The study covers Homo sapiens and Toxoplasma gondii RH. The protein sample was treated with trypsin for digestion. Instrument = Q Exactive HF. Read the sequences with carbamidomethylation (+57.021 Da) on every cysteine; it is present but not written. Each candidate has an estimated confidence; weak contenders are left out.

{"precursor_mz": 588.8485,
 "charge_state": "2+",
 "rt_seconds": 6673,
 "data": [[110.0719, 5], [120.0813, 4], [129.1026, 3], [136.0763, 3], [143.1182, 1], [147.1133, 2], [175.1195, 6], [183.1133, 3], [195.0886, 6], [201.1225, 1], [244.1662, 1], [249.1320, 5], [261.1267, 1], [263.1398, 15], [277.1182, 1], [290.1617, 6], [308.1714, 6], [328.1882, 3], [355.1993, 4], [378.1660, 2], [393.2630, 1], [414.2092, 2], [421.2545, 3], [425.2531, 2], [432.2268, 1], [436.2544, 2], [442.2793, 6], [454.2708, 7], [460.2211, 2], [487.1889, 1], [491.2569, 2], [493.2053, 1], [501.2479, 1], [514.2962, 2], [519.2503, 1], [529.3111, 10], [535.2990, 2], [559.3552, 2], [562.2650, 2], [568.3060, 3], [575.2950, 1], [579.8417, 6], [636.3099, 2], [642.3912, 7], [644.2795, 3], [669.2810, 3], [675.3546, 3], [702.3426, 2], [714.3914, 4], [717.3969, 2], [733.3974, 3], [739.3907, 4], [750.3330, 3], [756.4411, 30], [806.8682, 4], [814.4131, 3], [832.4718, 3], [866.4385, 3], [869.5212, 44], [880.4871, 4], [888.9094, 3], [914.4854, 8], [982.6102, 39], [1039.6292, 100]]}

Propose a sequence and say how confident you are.
HGLLNLSPIGR
How sure: confident, 99%
Lower-ranked matches: -

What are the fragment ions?
| m/z | ion |
|---|---|
| 1039.6292 | y10 |
| 869.5212 | y8 |
| 982.6102 | y9 |
| 756.4411 | y7 |
| 529.3111 | y5 |
| 642.3912 | y6 |
| 195.0886 | b2 |
| 579.8417 | prec-H2O++ |
| 308.1714 | b3 |
| 175.1195 | y1 |
| 442.2793 | y4 |
| 290.1617 | b3-H2O |
| 110.0719 | imm. H |
| 355.1993 | int(SPIG) |
| 183.1133 | int(LS-H2O) |
| 421.2545 | b4 |
| 832.4718 | b8 |
| 535.2990 | b5 |
| 717.3969 | b7-H2O |
| 425.2531 | y4-NH3 |
| 201.1225 | int(LS) |
| 393.2630 | a4 |

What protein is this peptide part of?
Phosphomannomutase (BN1205_091880, B9PNG1, Toxoplasma gondii), residues 136 to 146.

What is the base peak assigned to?
The m/z 1039.6292 peak is y10, meaning the last 10 residues (GLLNLSPIGR), charge 1+.